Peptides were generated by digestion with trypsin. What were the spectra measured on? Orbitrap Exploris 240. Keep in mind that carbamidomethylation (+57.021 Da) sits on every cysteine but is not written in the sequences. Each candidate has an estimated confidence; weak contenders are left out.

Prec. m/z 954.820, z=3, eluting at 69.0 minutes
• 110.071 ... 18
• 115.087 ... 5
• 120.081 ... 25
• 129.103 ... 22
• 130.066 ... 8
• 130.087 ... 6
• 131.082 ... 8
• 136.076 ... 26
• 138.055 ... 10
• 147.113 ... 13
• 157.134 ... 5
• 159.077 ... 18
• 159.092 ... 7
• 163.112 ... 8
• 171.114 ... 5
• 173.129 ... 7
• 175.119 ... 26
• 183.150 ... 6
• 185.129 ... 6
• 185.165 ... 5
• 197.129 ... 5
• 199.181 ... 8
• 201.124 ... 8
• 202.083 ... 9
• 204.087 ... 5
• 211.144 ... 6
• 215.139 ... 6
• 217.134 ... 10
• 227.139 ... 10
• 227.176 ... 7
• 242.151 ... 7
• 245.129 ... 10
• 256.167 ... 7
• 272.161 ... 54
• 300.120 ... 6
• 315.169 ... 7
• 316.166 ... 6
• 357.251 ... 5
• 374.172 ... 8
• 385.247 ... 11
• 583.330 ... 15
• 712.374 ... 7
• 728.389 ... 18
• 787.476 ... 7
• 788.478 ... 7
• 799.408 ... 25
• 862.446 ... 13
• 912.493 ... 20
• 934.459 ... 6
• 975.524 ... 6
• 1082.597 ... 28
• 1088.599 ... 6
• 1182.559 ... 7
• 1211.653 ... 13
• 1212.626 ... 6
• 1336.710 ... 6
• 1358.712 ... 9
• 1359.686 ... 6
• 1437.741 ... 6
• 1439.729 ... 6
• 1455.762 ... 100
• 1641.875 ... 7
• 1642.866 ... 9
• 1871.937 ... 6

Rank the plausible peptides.
#1 SALLYDSLQTESVPFEGLLSEGHTIR (prob. 99%)

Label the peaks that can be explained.
- immonium H, 110.07
- immonium F, 120.08
- a(2), 131.08
- immonium Y, 136.08
- internal-AL-CO, 157.13
- b(2), 159.08
- internal-GL, 171.11
- internal-SL-CO, 173.13
- y(1), 175.12
- internal-AL, 185.13
- internal-VP, 197.13
- internal-LL-CO, 199.18
- internal-SL, 201.12
- internal-TI, 215.14
- internal-PF-CO, 217.13
- internal-LL, 227.18
- internal-LQ, 242.15
- internal-PF, 245.13
- b(3), 272.16
- a(4), 357.25
- internal-PFE, 374.17
- b(4), 385.25
- y(5), 583.33
- y(6), 712.37
- y(13) 2+, 728.39
- y(7), 799.41
- y(8), 912.49
- y(10), 1082.60
- y(11), 1211.65
- y(12), 1358.71
- y(13)-H2O, 1437.74
- y(13), 1455.76
- y(15), 1641.88
- y(15) isotope, 1642.87
- y(17), 1871.94

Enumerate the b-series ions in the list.
b2, b3 and b4.

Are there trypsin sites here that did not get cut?
No site was missed.

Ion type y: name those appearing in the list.
y1, y5, y6, y7, y8, y10, y11, y12, y13, y15 and y17.